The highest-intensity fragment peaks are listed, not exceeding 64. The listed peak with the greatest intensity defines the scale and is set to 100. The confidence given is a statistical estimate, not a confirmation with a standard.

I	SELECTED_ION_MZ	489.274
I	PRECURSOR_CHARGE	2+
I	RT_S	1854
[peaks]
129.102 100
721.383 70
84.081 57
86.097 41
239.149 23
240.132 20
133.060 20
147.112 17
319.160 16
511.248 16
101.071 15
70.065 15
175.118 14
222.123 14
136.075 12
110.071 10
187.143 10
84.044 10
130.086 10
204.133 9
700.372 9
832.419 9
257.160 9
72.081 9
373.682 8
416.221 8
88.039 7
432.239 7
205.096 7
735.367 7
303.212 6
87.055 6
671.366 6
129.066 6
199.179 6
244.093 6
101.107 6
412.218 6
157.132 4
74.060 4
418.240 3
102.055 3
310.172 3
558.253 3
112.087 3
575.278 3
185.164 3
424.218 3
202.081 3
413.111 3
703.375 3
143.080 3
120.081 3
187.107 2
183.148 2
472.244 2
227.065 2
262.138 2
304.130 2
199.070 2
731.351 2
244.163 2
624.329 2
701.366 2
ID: KQPLSNYK
Confidence in the match: 99%
Mods: none
Molecular formula: C44H72N12O13
Intensity explained: 66%
Protein: rRNA biogenesis protein RRP5 (RRP5, Q05022)
Position in protein: 938-945
Protein's organism: Saccharomyces cerevisiae
Neutral mass: 976.533 Da
Ions assigned: 129.10 -> y1-H2O | 721.38 -> y6 | 84.08 -> K-NH3 immonium | 86.10 -> L/I immonium | 239.15 -> b2-H2O | 240.13 -> b2-NH3 | 147.11 -> y1 | 511.25 -> y4 | 101.07 -> Q immonium | 70.07 -> P immonium | 136.08 -> Y immonium | 84.04 -> Q-NH3 immonium | 130.09 -> y1-NH3 | 832.42 -> y7-NH3 | 257.16 -> b2 | 416.22 -> b7^2+ | 87.06 -> N immonium | 101.11 -> a1 | 412.22 -> internal PLSN | 310.17 -> y2 | 575.28 -> internal PLSNY | 424.22 -> y3 | 703.38 -> y6-H2O | 624.33 -> y5

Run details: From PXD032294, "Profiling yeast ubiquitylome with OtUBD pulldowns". The sample was sourced from Saccharomyces cerevisiae. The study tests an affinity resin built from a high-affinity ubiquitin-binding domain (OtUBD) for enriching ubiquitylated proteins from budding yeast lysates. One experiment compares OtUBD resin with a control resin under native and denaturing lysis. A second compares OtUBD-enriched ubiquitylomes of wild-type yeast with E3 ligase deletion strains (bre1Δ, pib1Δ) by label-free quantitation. Proteolysis: trypsin. MS instrument: Q Exactive.